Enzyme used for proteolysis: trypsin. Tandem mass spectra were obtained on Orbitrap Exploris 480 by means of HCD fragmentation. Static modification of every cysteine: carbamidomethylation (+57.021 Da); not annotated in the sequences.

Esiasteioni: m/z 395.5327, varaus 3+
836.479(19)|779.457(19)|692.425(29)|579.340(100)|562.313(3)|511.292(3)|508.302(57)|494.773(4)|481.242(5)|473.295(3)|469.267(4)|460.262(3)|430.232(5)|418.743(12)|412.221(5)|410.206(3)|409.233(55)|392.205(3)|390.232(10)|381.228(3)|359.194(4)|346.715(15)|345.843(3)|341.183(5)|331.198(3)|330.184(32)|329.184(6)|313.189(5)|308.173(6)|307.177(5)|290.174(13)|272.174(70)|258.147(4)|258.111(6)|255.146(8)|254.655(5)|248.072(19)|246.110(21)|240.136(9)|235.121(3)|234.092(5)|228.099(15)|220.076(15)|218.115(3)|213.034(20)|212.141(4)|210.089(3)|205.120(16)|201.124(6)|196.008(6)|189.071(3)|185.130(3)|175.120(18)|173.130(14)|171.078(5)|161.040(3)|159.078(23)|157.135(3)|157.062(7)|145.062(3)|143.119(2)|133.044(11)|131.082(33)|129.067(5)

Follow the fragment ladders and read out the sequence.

The precursor at m/z 395.5327 with charge 3+ has a neutral mass of 1183.576 Da.

In the y series, reading runs from the C-terminus and begins at water plus a proton (19.018):
y1 175.120: +156.102 = R
y2 272.174: +97.054 = P
y3 409.233: +137.059 = H
y4 508.302: +99.069 = V
y5 579.340: +71.038 = A
y6 692.425: +113.085 = L/I
y7 779.457: +87.032 = S
y8 836.479: +57.022 = G
Delta (MH+ - last y): 348.10 = an unresolved gap

Together the steps give [348.10]GSLAVHPR, with each open stretch written as its mass. L stands for leucine or isoleucine, which have the same mass.

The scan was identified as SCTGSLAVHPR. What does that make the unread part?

348.10 Da is SC[Carbamidomethyl]T, whose residues add up to 348.110.
Total: 1183.577 Da calculated, 1183.576 Da from the precursor.

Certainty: 99%
Labelled peaks: 131.082 int. TG-28, 133.044 C(cam) immonium, 145.062 int. GS, 157.135 int. LA-28, 159.078 int. TG, 173.130 int. SL-28, 175.120 y1, 185.130 int. LA, 201.124 int. SL, 205.120 y3^2+, 220.076 a2, 228.099 int. TGS-18, 235.121 int. HP, 240.136 int. GSL-18, 246.110 int. TGS, 248.072 b2, 254.655 y4^2+, 255.146 y2-17, 258.147 int. GSL, 272.174 y2, 290.174 y5^2+, 308.173 int. AVH, 329.184 int. GSLA, 346.715 y6^2+, 359.194 int. TGSL, 381.228 y7-18^2+, 390.232 y7^2+, 392.205 y3-17, 409.233 y3, 418.743 y8^2+, 460.262 y9-18^2+, 469.267 y9^2+, 508.302 y4, 562.313 y5-17, 579.340 y5, 692.425 y6, 779.457 y7, 836.479 y8